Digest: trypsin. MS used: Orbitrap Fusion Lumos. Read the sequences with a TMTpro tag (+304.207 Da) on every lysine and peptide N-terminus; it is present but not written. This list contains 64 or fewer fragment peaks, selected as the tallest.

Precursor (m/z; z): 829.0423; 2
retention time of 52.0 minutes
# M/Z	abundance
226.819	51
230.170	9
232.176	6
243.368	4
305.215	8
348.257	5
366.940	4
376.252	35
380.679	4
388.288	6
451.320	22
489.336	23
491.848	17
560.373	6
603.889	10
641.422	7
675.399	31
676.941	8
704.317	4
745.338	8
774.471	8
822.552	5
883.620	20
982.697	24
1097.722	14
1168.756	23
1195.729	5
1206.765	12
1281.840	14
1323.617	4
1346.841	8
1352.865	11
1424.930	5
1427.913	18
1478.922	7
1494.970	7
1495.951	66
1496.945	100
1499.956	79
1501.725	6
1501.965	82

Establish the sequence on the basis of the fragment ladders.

The precursor ion (m/z 829.0423, charge 2+) has a neutral mass of 1656.070 Da.

y fragments, read from the C-terminus, starting with one water and one proton (19.018):
y1 451.320: +432.302 = K(+304.21)
y2 883.620: +432.300 = K(+304.21)
y3 982.697: +99.077 = V
y4 1097.722: +115.025 = D
y5 1168.756: +71.034 = A
y6 1281.840: +113.084 = L/I
From the final y ion to the whole peptide (MH+): 375.24 = A with the terminal +304.21

Beginning at a proton (1.007), read the b ions from the N-terminus:
b1 376.252: +375.245 = A with the terminal +304.21
b2 489.336: +113.084 = L/I
b3 560.373: +71.037 = A
b4 675.399: +115.026 = D
b5 774.471: +99.072 = V
b6 1206.765: +432.294 = K(+304.21)
Whole peptide (MH+, less water) minus the last b ion: 432.30 = K(+304.21)

Assigned peptide AIADVKK, theoretical mass 1656.076 Da. The mass differences alone cannot distinguish L from I.

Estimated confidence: 99%
Fragment matches: 305.215 cleaved tag | 348.257 a1 | 376.252 b1 | 451.320 y1 | 489.336 b2 | 560.373 b3 | 603.889 b6²⁺ | 641.422 y6²⁺ | 675.399 b4 | 774.471 b5 | 883.620 y2 | 982.697 y3 | 1097.722 y4 | 1168.756 y5 | 1206.765 b6 | 1281.840 y6